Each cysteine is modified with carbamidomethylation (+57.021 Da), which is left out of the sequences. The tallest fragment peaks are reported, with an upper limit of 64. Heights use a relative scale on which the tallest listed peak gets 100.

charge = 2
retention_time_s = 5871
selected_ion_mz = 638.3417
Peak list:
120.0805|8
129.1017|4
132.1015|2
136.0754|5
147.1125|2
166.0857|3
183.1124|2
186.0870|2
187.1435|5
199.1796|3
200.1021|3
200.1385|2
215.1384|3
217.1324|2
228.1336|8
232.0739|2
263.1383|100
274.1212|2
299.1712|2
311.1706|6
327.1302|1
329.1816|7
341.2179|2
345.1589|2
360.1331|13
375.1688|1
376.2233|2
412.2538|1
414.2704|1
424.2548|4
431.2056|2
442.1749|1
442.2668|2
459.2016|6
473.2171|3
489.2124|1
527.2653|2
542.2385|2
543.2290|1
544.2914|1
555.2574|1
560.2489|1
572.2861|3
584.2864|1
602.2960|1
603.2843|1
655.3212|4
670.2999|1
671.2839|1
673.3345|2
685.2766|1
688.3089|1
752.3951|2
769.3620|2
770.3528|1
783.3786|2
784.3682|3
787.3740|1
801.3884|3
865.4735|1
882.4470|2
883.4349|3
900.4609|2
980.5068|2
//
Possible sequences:
  LNTICAQVIPF	near certain, 99%
Mods: only the fixed ones; Elemental formula: C58H94N14O16S; Theoretical neutral mass: 1274.6693 Da; Mass error: -0.4 ppm; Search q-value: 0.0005; Observed mass: 1274.669 Da; Peptide ends: one end was not made by the enzyme; Residues the ladder does not order: L1-N2
Explained peaks: 120.0805 Imm-F; 166.0857 y1; 187.1435 internal-TI-28; 200.1021 internal-AQ; 200.1385 a2; 215.1384 internal-TI; 228.1336 b2; 232.0739 internal-CA; 263.1383 y2; 274.1212 internal-IC; 299.1712 internal-AQV; 311.1706 b3-18; 329.1816 b3; 341.2179 internal-QVI; 345.1589 internal-ICA; 360.1331 internal-CAQ; 375.1688 internal-TIC; 376.2233 y3; 412.2538 internal-AQVI; 414.2704 a4; 424.2548 b4-18; 442.2668 b4; 459.2016 internal-CAQV; 473.2171 internal-ICAQ; 489.2124 internal-NTIC; 584.2864 b5-18; 602.2960 b5; 655.3212 b6-18; 673.3345 b6; 783.3786 b7-18; 784.3682 b7-17; 801.3884 b7; 882.4470 b8-18; 883.4349 b8-17; 900.4609 b8

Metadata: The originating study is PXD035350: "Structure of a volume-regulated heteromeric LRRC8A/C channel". Species listed for the study: Homo sapiens and Mus musculus. Digestion of the proteins employed trypsin. The peptides were measured on Orbitrap Exploris 480.